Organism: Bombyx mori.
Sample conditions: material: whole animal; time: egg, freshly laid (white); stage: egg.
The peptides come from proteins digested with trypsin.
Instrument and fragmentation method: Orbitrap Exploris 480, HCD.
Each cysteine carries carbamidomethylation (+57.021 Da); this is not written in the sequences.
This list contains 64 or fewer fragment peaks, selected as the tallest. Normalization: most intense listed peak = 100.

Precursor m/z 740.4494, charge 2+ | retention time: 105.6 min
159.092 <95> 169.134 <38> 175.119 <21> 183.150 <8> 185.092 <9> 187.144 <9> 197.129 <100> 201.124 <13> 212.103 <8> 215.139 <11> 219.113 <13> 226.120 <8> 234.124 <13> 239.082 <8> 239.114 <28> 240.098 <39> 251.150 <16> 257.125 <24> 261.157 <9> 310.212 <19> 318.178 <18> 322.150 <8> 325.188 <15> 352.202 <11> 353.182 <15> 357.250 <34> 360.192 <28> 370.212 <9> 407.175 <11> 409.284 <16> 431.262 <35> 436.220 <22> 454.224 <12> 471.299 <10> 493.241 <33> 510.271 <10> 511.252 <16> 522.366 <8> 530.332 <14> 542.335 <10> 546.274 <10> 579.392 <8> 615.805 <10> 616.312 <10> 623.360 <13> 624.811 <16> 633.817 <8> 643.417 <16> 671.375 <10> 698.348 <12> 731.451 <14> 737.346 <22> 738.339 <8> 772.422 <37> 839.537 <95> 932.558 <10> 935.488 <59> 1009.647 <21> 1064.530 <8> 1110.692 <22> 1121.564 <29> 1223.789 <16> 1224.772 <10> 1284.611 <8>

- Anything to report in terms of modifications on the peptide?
  No, there is none to report.

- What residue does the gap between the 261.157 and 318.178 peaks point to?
  It works out to 57.021, which fits glycine (G) (residue mass 57.021).

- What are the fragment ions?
  b(2)-H2O: 239.114
b(2)-NH3: 240.098
b(2): 257.125
y(2): 261.157
internal IPV: 310.212
y(3): 318.178
b(3)-H2O: 352.202
b(3)-NH3: 353.182
b(3): 370.212
internal PVLV: 409.284
y(4): 431.262
b(5)-H2O: 510.271
b(5)-NH3: 511.252
internal PVLVL: 522.366
y(5): 530.332
internal PVLVLG: 579.392
b(6)-H2O: 623.360
y(6): 643.417
parent-H2O 2+: 731.451
y(8): 839.537
b(9)-H2O: 932.558
y(10): 1009.647
y(11): 1110.692
y(12): 1223.789

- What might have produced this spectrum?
  1. QQLTGIPVLVLGNK [99%]

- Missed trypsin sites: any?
  The peptide contains none.